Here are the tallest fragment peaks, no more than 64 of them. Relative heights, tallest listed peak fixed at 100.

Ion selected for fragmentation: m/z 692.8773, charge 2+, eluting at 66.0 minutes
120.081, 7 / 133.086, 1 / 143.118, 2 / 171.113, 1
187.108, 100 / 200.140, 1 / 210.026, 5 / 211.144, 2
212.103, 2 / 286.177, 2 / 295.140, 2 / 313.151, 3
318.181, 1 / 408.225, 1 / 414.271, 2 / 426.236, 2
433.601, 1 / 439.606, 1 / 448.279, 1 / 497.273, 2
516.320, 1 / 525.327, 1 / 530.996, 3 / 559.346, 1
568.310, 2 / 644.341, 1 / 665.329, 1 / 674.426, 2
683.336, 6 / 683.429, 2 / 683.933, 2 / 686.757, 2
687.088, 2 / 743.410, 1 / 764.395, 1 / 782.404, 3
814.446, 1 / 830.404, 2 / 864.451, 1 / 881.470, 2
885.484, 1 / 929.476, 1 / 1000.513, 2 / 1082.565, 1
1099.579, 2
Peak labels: 187.108 is y2 | 286.177 is y3 | 171.113 is b2 | 318.181 is b3 | 743.410 is b7 | 814.446 is b8 | 885.484 is b9 | 1000.513 is b10 | 1099.579 is b11 | 143.118 is a2 | 212.103 is internal PN | 295.140 is internal PNT-H2O | 313.151 is internal PNT | 426.236 is internal PNTL | 497.273 is internal PNTLA | 568.310 is internal PNTLAA | 120.081 is immonium F
Interpretation: GIFPNTLAADVVPA
P(correct): 99%
Alternatives: none
Mods: none; Chemical formula: C64H101N15O19; Calculated mass: 1383.7398 Da; Error: +0.2 ppm; Cleavages seen: 8 of 13; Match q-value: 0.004; Protein match: Orange carotenoid-binding protein (slr1963, P74102); Location: 10-23; Specificity: one end was not made by the enzyme

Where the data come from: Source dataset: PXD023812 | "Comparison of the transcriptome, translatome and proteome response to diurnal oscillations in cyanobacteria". Material from Synechocystis sp. PCC 6803 substr. GT-I was analysed. Recorded for this sample: strain: PCC 6803 substrain GT-I; material: cells; medium: BG-11; setting: turbidostat photobioreactor, artificial day-night light regime, 7% CO2. For digestion, trypsin was used. Precursors were fragmented using HCD; instrument: Q Exactive HF.